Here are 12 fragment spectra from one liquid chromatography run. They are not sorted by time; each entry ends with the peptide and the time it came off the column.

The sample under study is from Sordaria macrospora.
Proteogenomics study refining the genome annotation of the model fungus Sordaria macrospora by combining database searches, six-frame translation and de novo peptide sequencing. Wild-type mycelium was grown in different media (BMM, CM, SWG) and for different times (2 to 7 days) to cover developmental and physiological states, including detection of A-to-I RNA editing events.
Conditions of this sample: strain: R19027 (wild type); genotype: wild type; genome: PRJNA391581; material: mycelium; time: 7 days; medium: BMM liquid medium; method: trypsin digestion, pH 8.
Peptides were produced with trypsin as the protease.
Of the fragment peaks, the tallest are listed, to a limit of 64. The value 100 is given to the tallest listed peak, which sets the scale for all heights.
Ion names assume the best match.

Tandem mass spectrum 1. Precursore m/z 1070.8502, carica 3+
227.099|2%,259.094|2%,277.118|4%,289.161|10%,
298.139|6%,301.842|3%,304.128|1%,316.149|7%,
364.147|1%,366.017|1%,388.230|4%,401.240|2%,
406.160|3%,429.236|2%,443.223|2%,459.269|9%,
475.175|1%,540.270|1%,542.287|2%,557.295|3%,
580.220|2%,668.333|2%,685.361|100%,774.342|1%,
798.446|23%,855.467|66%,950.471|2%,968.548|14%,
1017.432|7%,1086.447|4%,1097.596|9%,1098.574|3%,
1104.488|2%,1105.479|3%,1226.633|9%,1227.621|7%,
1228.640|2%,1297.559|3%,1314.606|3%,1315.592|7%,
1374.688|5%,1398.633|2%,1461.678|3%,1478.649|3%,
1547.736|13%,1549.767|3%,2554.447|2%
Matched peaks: 289.16 is y2 +NR, 388.23 is y3 +V, 459.27 is y4 +A, 685.36 is y6 +PE, 798.45 is y7 +L, 855.47 is y8 +G, 968.55 is y9 +L, 1097.60 is y10 +E, 1226.63 is y11 +E, 316.15 is b3 +LSD, 429.24 is b4 +L, 557.30 is b5 +Q, 1017.43 is b9, 1314.61 is b12 +SPL, 668.33 is y6-NH3, 298.14 is b3-H2O, 540.27 is b5-NH3, 1086.45 is b10-H2O, 1297.56 is b12-NH3, 401.24 is a4, 259.09 is internal EE, 277.12 is internal FE, 364.15 is internal SFE, 406.16 is internal FEE
Possible sequences: {"LSDLQN(+0.98)DTESPLYSVSSFEELGLPEAVNR": 0.90}
RT (min): 100.3

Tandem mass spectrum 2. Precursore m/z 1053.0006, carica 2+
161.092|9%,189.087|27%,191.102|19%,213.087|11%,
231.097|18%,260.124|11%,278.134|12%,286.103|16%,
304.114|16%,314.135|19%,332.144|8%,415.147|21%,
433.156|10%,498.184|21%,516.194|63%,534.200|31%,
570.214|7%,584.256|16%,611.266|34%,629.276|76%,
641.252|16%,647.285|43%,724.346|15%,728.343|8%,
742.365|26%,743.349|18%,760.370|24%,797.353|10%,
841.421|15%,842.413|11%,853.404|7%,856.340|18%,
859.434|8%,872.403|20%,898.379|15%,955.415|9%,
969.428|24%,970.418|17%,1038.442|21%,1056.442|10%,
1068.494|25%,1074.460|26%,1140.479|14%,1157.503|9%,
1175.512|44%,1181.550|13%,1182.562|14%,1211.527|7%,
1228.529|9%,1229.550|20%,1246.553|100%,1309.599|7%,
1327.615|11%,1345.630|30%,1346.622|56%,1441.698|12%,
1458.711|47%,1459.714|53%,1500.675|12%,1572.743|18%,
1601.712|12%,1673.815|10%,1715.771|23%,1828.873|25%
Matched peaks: 191.10 is y2 +TA, 278.13 is y3 +S, 872.40 is y9, 1074.46 is y11 +SD, 1175.51 is y12 +T, 1246.55 is y13 +A, 1345.63 is y14 +V, 1458.71 is y15 +L, 304.11 is b3 +SDT, 433.16 is b4 +E, 534.20 is b5 +T, 647.29 is b6 +I, 760.37 is b7 +L, 859.43 is b8 +V, 260.12 is y3-H2O, 969.43 is y10-H2O, 1056.44 is y11-H2O, 1157.50 is y12-H2O, 1228.53 is y13-H2O, 1327.62 is y14-H2O, 286.10 is b3-H2O, 415.15 is b4-H2O, 516.19 is b5-H2O, 629.28 is b6-H2O, 742.37 is b7-H2O, 841.42 is b8-H2O, 161.09 is internal TS-CO, 189.09 is internal TS, 213.09 is internal TE-H2O, 231.10 is internal TE, 314.14 is internal TET-H2O, 332.14 is internal TET, 1459.71 is y15 M+1
Possible sequences: {"SDTETILVATSDHETGGLSTA": 0.99}
RT (min): 56.5

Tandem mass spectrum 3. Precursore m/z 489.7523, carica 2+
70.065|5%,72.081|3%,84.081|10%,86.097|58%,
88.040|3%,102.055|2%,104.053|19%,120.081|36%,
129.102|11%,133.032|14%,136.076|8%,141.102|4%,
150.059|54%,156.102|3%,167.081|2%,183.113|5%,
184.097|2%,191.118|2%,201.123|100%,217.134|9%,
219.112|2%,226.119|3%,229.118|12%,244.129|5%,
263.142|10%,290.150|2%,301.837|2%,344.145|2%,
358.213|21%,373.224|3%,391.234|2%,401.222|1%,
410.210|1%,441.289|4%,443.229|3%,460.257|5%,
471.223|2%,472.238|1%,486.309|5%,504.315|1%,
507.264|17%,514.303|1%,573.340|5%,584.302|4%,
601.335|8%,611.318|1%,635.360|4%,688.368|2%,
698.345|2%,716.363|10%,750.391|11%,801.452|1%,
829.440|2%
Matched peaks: 150.06 is y1 +M, 263.14 is y2 +L, 410.21 is y3 +F, 507.26 is y4 +P, 635.36 is y5 +K, 750.39 is y6 +D, 229.12 is b2 +DL, 344.15 is b3 +D, 472.24 is b4 +K, 716.36 is b6 +PF, 829.44 is b7 +L, 698.35 is b6-H2O, 88.04 is a1, 201.12 is a2, 688.37 is a6, 801.45 is a7, 244.13 is internal DK, 358.21 is internal PFL, 373.22 is internal KPF, 486.31 is internal KPFL, 70.07 is imm. P, 84.08 is imm. K-NH3, 86.10 is imm. L/I, 104.05 is imm. M, 120.08 is imm. F
Possible sequences: {"DLDKPFLM": 0.99}
RT (min): 65.0

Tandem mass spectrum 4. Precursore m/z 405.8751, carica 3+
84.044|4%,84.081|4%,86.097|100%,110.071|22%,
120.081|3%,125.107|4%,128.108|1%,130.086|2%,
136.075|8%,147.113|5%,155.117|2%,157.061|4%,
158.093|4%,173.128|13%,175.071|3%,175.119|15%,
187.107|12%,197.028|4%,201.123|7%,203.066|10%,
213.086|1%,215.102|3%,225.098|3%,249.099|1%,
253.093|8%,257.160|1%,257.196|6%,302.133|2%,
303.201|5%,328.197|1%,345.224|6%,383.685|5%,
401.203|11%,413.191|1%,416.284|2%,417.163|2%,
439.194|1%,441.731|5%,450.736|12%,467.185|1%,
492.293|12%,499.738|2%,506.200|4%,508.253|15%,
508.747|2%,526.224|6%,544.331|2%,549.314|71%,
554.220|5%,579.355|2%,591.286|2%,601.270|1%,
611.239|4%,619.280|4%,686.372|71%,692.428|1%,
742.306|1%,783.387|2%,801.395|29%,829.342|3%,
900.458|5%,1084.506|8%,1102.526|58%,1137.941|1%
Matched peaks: 175.12 is y1 +R, 345.22 is y3 +AV, 492.29 is y4 +F, 549.31 is y5 +G, 686.37 is y6 +H, 801.40 is y7 +D, 401.20 is y7++, 450.74 is y8++ +V, 508.25 is y9++ +D, 1102.53 is y10 +S, 201.12 is b2 +LS, 158.09 is y1-NH3, 257.16 is y2-NH3, 328.20 is y3-NH3, 783.39 is y7-H2O, 441.73 is y8-H2O++, 499.74 is y9-NH3++, 1084.51 is y10-H2O, 173.13 is a2, 175.07 is internal SD-CO, 187.11 is internal DV-CO, 203.07 is internal SD, 215.10 is internal DV, 225.10 is internal DH-CO, 253.09 is internal DH, 302.13 is internal SDV, 413.19 is internal HGFA, 417.16 is internal SDVD, 467.19 is internal DVDH, 86.10 is imm. L/I, 110.07 is imm. H, 120.08 is imm. F
Possible sequences: {"LSDVDHGFAVR": 0.99}
RT (min): 26.0

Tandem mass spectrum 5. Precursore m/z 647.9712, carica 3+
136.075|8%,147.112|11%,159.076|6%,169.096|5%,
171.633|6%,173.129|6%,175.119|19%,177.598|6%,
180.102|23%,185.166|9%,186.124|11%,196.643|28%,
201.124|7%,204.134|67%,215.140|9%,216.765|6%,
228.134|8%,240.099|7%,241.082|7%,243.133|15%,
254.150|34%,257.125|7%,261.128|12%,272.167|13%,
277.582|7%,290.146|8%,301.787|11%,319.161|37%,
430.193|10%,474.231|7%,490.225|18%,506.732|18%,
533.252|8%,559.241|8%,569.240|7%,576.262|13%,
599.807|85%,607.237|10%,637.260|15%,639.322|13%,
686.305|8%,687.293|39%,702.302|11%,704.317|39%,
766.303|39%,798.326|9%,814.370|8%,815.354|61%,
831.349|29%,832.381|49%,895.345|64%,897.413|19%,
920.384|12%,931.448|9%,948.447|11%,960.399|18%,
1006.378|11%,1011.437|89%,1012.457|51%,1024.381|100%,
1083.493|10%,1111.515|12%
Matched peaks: 147.11 is y1 +K, 204.13 is y2 +G, 319.16 is y3 +N(+0.98), 576.26 is y5 +QE, 704.32 is y6 +Q, 832.38 is y7 +Q, 931.45 is y8 +V, 261.13 is b2 +IM(+15.99), 639.32 is b5 +LHQ, 897.41 is b7 +EE, 1011.44 is b8 +N, 186.12 is y2-H2O, 430.19 is y4-H2O, 559.24 is y5-NH3, 686.31 is y6-H2O, 687.29 is y6-NH3, 814.37 is y7-H2O, 815.35 is y7-NH3
Possible sequences: {"IM(+15.99)LHQEENVQQQEN(+0.98)GK": 0.99}
RT (min): 14.8

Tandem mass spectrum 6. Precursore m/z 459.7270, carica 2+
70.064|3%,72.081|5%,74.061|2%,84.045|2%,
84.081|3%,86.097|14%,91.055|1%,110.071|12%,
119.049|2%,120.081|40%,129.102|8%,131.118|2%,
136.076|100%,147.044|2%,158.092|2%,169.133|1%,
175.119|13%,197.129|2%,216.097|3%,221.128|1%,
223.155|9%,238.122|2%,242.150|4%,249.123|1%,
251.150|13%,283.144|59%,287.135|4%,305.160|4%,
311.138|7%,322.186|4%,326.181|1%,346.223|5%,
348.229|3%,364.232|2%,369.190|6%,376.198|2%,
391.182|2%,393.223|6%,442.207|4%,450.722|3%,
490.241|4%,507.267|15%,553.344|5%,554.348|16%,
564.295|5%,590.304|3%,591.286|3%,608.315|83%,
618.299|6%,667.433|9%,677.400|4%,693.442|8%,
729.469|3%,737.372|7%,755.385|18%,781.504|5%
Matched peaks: 175.12 is y1 +R, 322.19 is y2 +F, 393.22 is y3 +A, 507.27 is y4 +N, 608.32 is y5 +T, 755.39 is y6 +F, 311.14 is b2 +YF, 158.09 is y1-NH3, 305.16 is y2-NH3, 376.20 is y3-NH3, 490.24 is y4-NH3, 590.30 is y5-H2O, 591.29 is y5-NH3, 737.37 is y6-H2O, 369.19 is y6-H2O++, 283.14 is a2, 450.72 is parent-H2O++, 216.10 is internal TN, 221.13 is internal FT-CO, 249.12 is internal FT, 287.14 is internal TNA, 74.06 is imm. T, 120.08 is imm. F, 136.08 is imm. Y
Possible sequences: {"YFTNAFR": 0.99}
RT (min): 32.3

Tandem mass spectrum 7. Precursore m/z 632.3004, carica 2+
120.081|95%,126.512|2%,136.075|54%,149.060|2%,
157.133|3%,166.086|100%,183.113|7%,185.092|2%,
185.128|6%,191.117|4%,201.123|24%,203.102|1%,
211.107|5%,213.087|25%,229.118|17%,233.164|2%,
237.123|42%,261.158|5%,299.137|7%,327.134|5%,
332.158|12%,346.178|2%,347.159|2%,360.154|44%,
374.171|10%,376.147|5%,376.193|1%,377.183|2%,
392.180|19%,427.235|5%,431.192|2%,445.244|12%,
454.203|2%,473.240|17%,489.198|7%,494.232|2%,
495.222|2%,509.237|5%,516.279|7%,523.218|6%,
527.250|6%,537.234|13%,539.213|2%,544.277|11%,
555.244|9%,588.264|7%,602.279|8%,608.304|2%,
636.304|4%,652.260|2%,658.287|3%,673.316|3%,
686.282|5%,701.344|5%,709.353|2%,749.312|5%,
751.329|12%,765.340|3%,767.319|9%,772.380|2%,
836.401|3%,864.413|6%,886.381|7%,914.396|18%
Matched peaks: 166.09 is y1 +F, 237.12 is y2 +A, 709.35 is y6, 229.12 is b2 +EV, 392.18 is b3 +Y, 555.24 is b4 +Y, 767.32 is b6 +PD, 914.40 is b7 +F, 211.11 is b2-H2O, 374.17 is b3-H2O, 537.23 is b4-H2O, 749.31 is b6-H2O, 201.12 is a2, 527.25 is a4, 157.13 is internal LA-CO, 185.09 is internal PD-CO, 185.13 is internal LA, 213.09 is internal PD, 233.16 is internal FL-CO, 261.16 is internal FL, 299.14 is internal YY-CO, 327.13 is internal YY, 360.15 is internal PDF, 376.15 is internal YPD, 473.24 is internal PDFL, 523.22 is internal YPDF, 539.21 is internal YYPD, 544.28 is internal PDFLA, 120.08 is imm. F, 136.08 is imm. Y
Possible sequences: {"EVYYPDFLAF": 0.99}
RT (min): 107.8

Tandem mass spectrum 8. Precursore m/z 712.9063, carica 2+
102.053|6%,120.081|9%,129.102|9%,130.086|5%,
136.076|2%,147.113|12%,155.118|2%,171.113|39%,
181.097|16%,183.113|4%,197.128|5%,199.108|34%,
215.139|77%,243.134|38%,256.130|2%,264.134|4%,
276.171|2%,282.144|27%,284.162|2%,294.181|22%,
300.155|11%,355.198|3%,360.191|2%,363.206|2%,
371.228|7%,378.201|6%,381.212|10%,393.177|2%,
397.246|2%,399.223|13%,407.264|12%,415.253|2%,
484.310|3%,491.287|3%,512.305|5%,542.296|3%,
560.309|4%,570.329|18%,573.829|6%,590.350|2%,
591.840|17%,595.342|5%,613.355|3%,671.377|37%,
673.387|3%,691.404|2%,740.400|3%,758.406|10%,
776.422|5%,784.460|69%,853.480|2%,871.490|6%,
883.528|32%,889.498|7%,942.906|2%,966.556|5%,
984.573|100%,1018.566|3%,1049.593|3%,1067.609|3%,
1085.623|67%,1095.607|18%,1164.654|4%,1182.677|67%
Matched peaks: 147.11 is y1 +K, 294.18 is y2 +F, 407.26 is y3 +L, 570.33 is y4 +Y, 671.38 is y5 +T, 784.46 is y6 +L, 883.53 is y7 +V, 984.57 is y8 +T, 1085.62 is y9 +T, 1182.68 is y10 +P, 591.84 is y10++, 243.13 is b2 +LE, 129.10 is y1-H2O, 130.09 is y1-NH3, 276.17 is y2-H2O, 966.56 is y8-H2O, 1067.61 is y9-H2O, 215.14 is a2, 171.11 is internal PT-CO, 181.10 is internal PT-H2O, 199.11 is internal PT, 282.14 is internal PTT-H2O, 300.16 is internal PTT, 360.19 is internal LTY-H2O, 378.20 is internal LTY, 399.22 is internal PTTV, 415.25 is internal TTVL, 491.29 is internal LTYL, 512.31 is internal PTTVL, 613.36 is internal PTTVLT, 120.08 is imm. F, 136.08 is imm. Y
Possible sequences: {"LEPTTVLTYLFK": 0.99}
RT (min): 92.6

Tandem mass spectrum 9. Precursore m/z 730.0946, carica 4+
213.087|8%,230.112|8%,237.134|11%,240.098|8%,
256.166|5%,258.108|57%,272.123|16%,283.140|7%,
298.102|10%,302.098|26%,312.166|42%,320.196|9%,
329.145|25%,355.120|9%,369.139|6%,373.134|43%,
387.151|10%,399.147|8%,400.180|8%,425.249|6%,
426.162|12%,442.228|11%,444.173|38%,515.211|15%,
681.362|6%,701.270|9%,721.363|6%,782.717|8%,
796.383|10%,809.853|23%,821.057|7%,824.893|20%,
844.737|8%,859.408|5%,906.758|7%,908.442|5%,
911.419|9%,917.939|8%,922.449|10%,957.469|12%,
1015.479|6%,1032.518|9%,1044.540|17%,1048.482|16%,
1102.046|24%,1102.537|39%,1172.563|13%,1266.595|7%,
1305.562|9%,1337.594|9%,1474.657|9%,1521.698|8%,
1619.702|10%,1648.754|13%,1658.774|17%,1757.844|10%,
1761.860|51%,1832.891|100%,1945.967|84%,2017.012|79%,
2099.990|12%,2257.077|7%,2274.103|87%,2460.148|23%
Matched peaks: 312.17 is y3 +HVG, 425.25 is y4 +L, 681.36 is y6 +QQ, 796.38 is y7 +D, 911.42 is y8 +D, 1048.48 is y9 +H, 1305.56 is y11 +EQ, 1648.75 is y14 +SQK, 824.89 is y14++, 1761.86 is y15 +L, 1832.89 is y16 +A, 1945.97 is y17 +L, 2017.01 is y18 +A, 1044.54 is y19++ +A, 1102.05 is y20++ +D, 2274.10 is y21 +A, 2460.15 is y23 +DA, 272.12 is b3 +AEA, 387.15 is b4 +D, 908.44 is y16-NH3++, 2257.08 is y21-NH3, 369.14 is b4-H2O, 230.11 is internal EQ-CO, 237.13 is internal HV, 240.10 is internal EQ-H2O, 256.17 is internal AAL, 258.11 is internal EQ, 302.10 is internal DAD, 329.15 is internal ADAA, 373.13 is internal ADAD
Possible sequences: {"AEADADAADAALALSQKEQHDDQQLHVG": 0.99}
RT (min): 51.3

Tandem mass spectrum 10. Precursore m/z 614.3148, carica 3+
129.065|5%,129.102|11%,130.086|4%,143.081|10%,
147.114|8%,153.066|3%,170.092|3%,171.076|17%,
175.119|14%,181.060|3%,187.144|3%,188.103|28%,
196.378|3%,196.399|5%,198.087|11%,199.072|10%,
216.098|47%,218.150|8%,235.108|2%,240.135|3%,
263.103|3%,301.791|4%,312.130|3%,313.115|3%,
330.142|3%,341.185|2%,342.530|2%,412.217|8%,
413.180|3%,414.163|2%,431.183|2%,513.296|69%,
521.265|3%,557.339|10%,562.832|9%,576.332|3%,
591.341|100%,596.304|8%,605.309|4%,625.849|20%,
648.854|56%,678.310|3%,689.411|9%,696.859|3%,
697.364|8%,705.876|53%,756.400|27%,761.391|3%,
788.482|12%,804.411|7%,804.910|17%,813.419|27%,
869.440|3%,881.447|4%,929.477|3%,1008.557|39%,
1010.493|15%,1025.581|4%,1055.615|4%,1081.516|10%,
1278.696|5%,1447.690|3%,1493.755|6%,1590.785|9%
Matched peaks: 175.12 is y1 +R, 557.34 is y5, 1025.58 is y10, 513.30 is y10++, 562.83 is y11++ +V, 591.34 is y12++ +G, 648.85 is y13++ +N(+0.98), 705.88 is y14++ +N, 756.40 is y15++ +T, 813.42 is y16++ +N, 216.10 is b2 +NT, 330.14 is b3 +N, 431.18 is b4 +T, 1008.56 is y10-NH3, 1278.70 is y13-H2O, 697.36 is y14-NH3++, 804.41 is y16-H2O++, 804.91 is y16-NH3++, 198.09 is b2-H2O, 199.07 is b2-NH3, 312.13 is b3-H2O, 313.12 is b3-NH3, 413.18 is b4-H2O, 414.16 is b4-NH3, 188.10 is a2
Possible sequences: {"NTNTNN(+0.98)GVPGSARPLTAR": 0.98}
RT (min): 20.2

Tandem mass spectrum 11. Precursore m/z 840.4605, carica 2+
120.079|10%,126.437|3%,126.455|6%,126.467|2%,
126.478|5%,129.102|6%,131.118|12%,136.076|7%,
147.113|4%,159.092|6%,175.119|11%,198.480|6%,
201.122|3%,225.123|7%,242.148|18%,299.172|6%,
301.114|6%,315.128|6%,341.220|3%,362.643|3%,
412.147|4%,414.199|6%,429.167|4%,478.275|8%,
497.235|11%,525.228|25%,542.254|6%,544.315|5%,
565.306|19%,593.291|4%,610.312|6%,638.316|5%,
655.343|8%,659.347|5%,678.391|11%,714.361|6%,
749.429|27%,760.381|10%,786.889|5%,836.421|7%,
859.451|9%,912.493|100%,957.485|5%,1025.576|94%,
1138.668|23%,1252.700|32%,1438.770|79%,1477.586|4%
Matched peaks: 175.12 is y1 +R, 478.28 is y4 +GFV, 565.31 is y5 +S, 678.39 is y6 +L, 749.43 is y7 +A, 912.49 is y8 +Y, 1025.58 is y9 +I, 1138.67 is y10 +I, 1252.70 is y11 +N, 1438.77 is y13 +GE, 242.15 is b2 +IQ, 299.17 is b3 +G, 542.25 is b5 +EN, 655.34 is b6 +I, 225.12 is b2-NH3, 525.23 is b5-NH3, 638.32 is b6-NH3, 201.12 is internal LS, 301.11 is internal GEN, 315.13 is internal QGE, 341.22 is internal NII, 414.20 is internal GENI, 120.08 is imm. F, 136.08 is imm. Y
Possible sequences: {"IQGENIIYALSGFVR": 0.99}
RT (min): 93.8

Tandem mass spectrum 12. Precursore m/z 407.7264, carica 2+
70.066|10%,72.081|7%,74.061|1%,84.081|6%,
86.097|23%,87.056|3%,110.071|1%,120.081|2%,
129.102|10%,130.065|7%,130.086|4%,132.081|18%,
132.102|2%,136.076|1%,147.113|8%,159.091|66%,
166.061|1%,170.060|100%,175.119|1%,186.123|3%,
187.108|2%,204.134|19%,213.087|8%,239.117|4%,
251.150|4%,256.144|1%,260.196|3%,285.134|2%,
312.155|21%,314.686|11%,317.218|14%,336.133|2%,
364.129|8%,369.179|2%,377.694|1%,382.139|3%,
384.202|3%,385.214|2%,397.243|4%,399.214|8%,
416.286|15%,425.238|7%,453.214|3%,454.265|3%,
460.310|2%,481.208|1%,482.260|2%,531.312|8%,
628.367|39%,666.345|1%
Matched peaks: 147.11 is y1 +K, 204.13 is y2 +G, 317.22 is y3 +L, 416.29 is y4 +V, 531.31 is y5 +D, 628.37 is y6 +P, 314.69 is y6++, 129.10 is y1-H2O, 130.09 is y1-NH3, 186.12 is y2-H2O, 187.11 is y2-NH3, 256.14 is a2, 399.21 is parent-NH3++, 213.09 is internal PD, 312.16 is internal PDV, 425.24 is internal PDVL, 482.26 is internal PDVLG, 70.07 is imm. P, 72.08 is imm. V, 84.08 is imm. K-NH3, 86.10 is imm. L/I, 159.09 is imm. W
Possible sequences: {"WPDVLGK": 0.99}
RT (min): 46.6